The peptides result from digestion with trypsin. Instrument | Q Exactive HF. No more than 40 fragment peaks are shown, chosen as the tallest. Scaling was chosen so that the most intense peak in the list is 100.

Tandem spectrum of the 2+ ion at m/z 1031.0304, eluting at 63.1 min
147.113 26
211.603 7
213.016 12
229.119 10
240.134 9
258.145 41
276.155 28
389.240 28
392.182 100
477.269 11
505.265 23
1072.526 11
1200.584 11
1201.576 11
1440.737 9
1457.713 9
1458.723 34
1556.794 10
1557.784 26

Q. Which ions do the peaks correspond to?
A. 147.113 y1 | 276.155 y2 | 389.240 y3 | 1200.584 y10 | 1457.713 y12 | 1556.794 y13 | 229.119 b2 | 392.182 b3 | 505.265 b4 | 258.145 y2-H2O | 477.269 a4

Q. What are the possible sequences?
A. LDYLVEKEYYEGAVIEK
Estimated confidence: 99%
Lower-ranked matches: none close

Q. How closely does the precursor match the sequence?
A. m/z (calc) = 1031.0250; error = +5.3 ppm.

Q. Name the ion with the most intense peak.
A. You are looking at b3 at m/z 392.182, which corresponds to the first 3 residues (LDY), charge 1+.

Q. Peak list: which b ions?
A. b2, b3 and b4.

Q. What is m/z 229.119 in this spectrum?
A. The peak at m/z 229.119 belongs to b2, i.e. the first 2 residues (LD), charge 1+.